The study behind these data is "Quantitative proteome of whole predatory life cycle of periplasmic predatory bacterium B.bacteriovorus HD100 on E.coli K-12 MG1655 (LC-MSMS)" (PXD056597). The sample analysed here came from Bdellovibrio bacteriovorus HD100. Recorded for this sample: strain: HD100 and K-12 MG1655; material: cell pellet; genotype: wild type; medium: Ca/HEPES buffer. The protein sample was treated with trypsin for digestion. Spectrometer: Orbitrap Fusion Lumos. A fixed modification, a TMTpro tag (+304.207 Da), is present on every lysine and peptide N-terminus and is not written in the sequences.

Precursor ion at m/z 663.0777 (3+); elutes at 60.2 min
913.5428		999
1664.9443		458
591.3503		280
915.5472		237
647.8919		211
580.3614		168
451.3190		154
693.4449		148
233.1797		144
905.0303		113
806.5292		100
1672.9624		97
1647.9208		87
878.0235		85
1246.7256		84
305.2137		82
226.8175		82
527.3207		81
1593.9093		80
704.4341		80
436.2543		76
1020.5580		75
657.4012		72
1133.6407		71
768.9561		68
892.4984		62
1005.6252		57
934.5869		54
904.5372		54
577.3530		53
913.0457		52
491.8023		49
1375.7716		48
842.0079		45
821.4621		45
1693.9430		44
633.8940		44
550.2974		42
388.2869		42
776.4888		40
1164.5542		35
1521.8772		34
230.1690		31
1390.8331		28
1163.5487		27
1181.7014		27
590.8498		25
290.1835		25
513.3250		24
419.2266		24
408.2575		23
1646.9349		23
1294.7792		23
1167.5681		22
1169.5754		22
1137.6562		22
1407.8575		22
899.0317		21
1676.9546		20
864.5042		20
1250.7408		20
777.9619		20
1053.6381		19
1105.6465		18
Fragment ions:
- y1+ +K, 451.3190
- y2+ +E, 580.3614
- y3+ +I, 693.4449
- y4+ +L, 806.5292
- y5+ +Q, 934.5869
- y6+ +A, 1005.6252
- y8++ +NK, 776.4888
- b1+ +M, 436.2543
- b2+ +N, 550.2974
- b3++ +K, 491.8023
- b4+ +A, 1053.6381
- b4++, 527.3207
- b5+ +Q, 1181.7014
- b5++, 591.3503
- b6+ +L, 1294.7792
- b6++, 647.8919
- b7+ +I, 1407.8575
- b7++, 704.4341
- b8++ +E, 768.9561
- b7-NH3+, 1390.8331
- a1+, 408.2575
- prec-NH3+++, 657.4012
- intact tag, 305.2137
Candidate: MNKAQLIEK
How sure: firm
Formula: C70[13C]21H158N16[15N]6O23S
Error: -0.2 ppm
Matched intensity: 35%
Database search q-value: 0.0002
Order not fixed by the main ion series: none